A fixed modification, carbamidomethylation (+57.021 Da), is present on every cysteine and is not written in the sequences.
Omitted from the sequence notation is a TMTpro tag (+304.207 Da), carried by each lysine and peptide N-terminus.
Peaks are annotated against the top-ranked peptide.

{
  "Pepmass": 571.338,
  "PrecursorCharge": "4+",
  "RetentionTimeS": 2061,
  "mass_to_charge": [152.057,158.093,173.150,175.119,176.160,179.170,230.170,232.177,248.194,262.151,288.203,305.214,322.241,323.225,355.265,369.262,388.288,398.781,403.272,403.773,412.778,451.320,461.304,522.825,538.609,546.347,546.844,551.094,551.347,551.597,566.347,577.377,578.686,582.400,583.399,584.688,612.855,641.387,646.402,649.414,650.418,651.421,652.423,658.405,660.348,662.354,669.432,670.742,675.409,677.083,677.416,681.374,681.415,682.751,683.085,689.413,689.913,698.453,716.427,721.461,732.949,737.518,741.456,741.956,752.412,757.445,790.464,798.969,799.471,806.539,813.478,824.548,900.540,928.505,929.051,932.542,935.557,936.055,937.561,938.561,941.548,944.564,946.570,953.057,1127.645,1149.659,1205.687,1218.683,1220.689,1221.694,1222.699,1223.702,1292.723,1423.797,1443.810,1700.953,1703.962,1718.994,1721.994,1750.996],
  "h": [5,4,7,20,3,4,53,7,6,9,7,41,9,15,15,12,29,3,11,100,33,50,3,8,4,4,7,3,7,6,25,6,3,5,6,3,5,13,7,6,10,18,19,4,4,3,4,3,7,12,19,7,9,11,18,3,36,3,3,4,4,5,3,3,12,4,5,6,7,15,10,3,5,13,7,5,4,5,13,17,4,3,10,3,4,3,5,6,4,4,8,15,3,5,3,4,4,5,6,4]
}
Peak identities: 451.320 [y1 +K], 566.347 [y2 +D], 681.374 [y3 +D], 752.412 [y4 +A], 641.387 [y6 2+ +PK], 689.913 [y7 2+ +P], 737.518 [b1 +K], 369.262 [b1 2+], 806.539 [b2-H3PO4], 403.773 [b2-H3PO4 2+], 757.445 [b5-NH3 2+], 546.844 [precursor-H3PO4 4+], 698.453 [int PPKA], 716.427 [int PKAD], 813.478 [int PPKAD], 928.505 [int PPKADD], 305.214 [tag ion]
Top hit: KS(ph)PPKADDK
Certainty: confident, 99%
Runners-up: n/a
Explained intensity: 35%
Bonds covered: 7 of 8
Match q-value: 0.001
From protein: Peptidyl-prolyl cis-trans isomerase G (Ppig, A2AR02)
Residues: 287-295
Measured neutral mass: 2281.323 Da

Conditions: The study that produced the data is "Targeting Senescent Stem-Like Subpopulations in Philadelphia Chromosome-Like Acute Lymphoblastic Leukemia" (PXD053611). The sample is from Mus musculus. Digested with trypsin. Which instrument and fragmentation? Q Exactive HF and HCD.